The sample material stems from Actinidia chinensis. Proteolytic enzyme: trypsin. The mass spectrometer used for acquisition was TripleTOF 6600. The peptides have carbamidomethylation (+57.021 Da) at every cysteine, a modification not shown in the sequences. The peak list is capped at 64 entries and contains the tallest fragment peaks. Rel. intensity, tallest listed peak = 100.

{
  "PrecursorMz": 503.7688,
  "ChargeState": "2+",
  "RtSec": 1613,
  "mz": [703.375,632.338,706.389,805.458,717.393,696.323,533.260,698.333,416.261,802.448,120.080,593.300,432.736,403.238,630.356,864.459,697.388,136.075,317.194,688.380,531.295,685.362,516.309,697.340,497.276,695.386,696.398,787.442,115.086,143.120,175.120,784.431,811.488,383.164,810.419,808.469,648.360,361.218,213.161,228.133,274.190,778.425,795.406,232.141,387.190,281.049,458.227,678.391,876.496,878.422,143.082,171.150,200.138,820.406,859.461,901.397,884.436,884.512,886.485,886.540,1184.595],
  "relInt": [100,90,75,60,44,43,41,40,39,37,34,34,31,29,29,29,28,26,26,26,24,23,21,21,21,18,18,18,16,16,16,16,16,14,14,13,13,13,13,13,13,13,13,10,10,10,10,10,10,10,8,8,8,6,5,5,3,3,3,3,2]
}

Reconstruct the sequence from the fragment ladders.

Precursor neutral mass is 1005.523 Da (m/z 503.7688, charge state 2+).

y ions, from the C-terminus, starting at water plus a proton (19.018):
y1 175.120: +156.102 = R
y2 274.190: +99.070 = V
y4 516.309: +242.119 = a gap, perhaps E + L/I, or K + N, or N + Q
y5 630.356: +114.047 = N
y6 717.393: +87.037 = S
y7 864.459: +147.066 = F
The gap from the last y ion to the whole peptide (MH+) is 142.07, which corresponds to maybe A + A

Sequence with mass gaps: <gap 142.07>FSN<gap 242.119>VR.

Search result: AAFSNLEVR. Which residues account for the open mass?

142.07 Da is AA, whose residues add up to 142.074.
242.119 Da is LE, whose residues add up to 242.127.
Calculated mass 1005.524 Da; observed 1005.523 Da.

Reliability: secure, 99%
Identified fragments: 175.120 is y1 | 274.190 is y2 | 516.309 is y4 | 630.356 is y5 | 717.393 is y6 | 864.459 is y7 | 432.736 is y7^2+ | 143.082 is b2 | 115.086 is a2 | 120.080 is immonium F
Likely also present: SGHTPILVATDVAAR [z=3] - 317.194 is y3 | 416.261 is y4 | 632.338 is y6 | 703.375 is y7 | 706.389 is b7 | 802.448 is y8 | 805.458 is b8 | 876.496 is b9